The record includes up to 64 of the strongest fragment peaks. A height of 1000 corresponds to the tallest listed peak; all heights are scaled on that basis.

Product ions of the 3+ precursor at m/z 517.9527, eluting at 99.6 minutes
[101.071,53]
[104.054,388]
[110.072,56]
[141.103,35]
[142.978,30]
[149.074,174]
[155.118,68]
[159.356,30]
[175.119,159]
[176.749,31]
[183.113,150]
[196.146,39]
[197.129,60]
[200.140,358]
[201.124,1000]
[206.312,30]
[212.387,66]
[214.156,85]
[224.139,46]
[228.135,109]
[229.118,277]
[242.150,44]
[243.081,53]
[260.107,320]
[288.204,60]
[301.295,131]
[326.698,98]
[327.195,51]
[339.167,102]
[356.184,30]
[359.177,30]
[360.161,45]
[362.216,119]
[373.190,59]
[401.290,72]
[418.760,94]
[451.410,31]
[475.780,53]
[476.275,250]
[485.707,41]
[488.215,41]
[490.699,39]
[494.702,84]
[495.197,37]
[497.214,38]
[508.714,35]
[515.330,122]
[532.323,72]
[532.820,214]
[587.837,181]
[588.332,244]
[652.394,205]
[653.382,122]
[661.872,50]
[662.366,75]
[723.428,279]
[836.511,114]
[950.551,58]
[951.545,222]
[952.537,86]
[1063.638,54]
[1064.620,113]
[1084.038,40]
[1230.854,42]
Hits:
  N(deam)LMQLN(deam)LAHNILR [probable, 90%]
Mods: deamidation on N1 and deamidation on N6
Theoretical neutral mass: 1550.8239 Da
Matched intensity: 70%
Cleavages seen: 11 of 12
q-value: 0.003
Protein's organism: Homo sapiens
Precursor neutral mass: 1550.836 Da
Order not shown by the fragments: N1-L2
Fragment matches:
[101.071,53] <imm(Q)>
[104.054,388] <imm(M)>
[110.072,56] <imm(H)>
[141.103,35] <unassigned>
[142.978,30] <unassigned>
[149.074,174] <unassigned>
[155.118,68] <unassigned>
[159.356,30] <unassigned>
[175.119,159] <y1>
[176.749,31] <unassigned>
[183.113,150] <unassigned>
[196.146,39] <unassigned>
[197.129,60] <unassigned>
[200.140,358] <int. NI-CO>
[201.124,1000] <a2>
[206.312,30] <unassigned>
[212.387,66] <unassigned>
[214.156,85] <int. QL-CO>
[224.139,46] <unassigned>
[228.135,109] <int. NI>
[229.118,277] <b2>
[242.150,44] <int. QL>
[243.081,53] <unassigned>
[260.107,320] <int. MQ>
[288.204,60] <y2>
[301.295,131] <unassigned>
[326.698,98] <y5^2>
[327.195,51] <unassigned>
[339.167,102] <unassigned>
[356.184,30] <unassigned>
[359.177,30] <unassigned>
[360.161,45] <b3>
[362.216,119] <y6^2>
[373.190,59] <int. LMQ>
[401.290,72] <y3>
[418.760,94] <y7^2>
[451.410,31] <unassigned>
[475.780,53] <unassigned>
[476.275,250] <y8^2>
[485.707,41] <unassigned>
[488.215,41] <b4>
[490.699,39] <unassigned>
[494.702,84] <unassigned>
[495.197,37] <unassigned>
[497.214,38] <unassigned>
[508.714,35] <unassigned>
[515.330,122] <y4>
[532.323,72] <unassigned>
[532.820,214] <y9^2>
[587.837,181] <unassigned>
[588.332,244] <y10-NH3^2>
[652.394,205] <y5>
[653.382,122] <unassigned>
[661.872,50] <unassigned>
[662.366,75] <y11^2>
[723.428,279] <y6>
[836.511,114] <y7>
[950.551,58] <unassigned>
[951.545,222] <y8>
[952.537,86] <unassigned>
[1063.638,54] <unassigned>
[1064.620,113] <y9>
[1084.038,40] <unassigned>
[1230.854,42] <unassigned>

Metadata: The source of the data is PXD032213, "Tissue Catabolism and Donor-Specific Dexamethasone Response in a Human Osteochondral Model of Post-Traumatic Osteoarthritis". The analysed material came from Homo sapiens. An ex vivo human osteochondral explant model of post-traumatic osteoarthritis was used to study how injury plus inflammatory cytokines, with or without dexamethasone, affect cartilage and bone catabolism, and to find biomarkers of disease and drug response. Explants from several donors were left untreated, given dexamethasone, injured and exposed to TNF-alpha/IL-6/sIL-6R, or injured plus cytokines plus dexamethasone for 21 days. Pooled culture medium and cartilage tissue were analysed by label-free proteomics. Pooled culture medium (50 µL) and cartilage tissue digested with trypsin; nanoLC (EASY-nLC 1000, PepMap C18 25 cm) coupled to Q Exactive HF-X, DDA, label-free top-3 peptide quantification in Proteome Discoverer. Enzymatic digestion was performed using trypsin. MS instrument: Q Exactive HF-X | fragmentation: HCD.